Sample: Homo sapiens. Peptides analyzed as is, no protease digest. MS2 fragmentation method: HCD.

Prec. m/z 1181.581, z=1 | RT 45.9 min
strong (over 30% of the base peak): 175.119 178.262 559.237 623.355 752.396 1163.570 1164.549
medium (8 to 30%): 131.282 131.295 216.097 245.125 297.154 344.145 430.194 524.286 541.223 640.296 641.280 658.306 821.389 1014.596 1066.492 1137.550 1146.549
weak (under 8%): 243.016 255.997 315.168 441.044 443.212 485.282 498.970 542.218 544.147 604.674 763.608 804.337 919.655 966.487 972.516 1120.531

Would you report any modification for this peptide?
The answer is no.

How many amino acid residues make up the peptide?
10 residues.

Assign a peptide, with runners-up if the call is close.
NTVDEVYVSR
Assignment confidence: secure

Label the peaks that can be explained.
175.119 = y1, 216.097 = b2, 315.168 = b3, 344.145 = internal VDE, 430.194 = b4, 443.212 = internal VDEV, 524.286 = y4, 541.223 = b5-H2O, 542.218 = b5-NH3, 559.237 = b5, 623.355 = y5, 640.296 = b6-H2O, 641.280 = b6-NH3, 658.306 = b6, 752.396 = y6, 804.337 = b7-NH3, 966.487 = y8, 1163.570 = precursor-H2O, 1164.549 = precursor-NH3

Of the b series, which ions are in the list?
b2, b3, b4, b5 and b6.

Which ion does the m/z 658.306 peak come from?
m/z 658.306 is identified as b6, representing the first 6 residues (NTVDEV), charge 1+.

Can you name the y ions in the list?
y1, y4, y5, y6 and y8.

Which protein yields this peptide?
Signal transducer and activator of transcription 2 (STAT2, P52630), residues 827 to 836.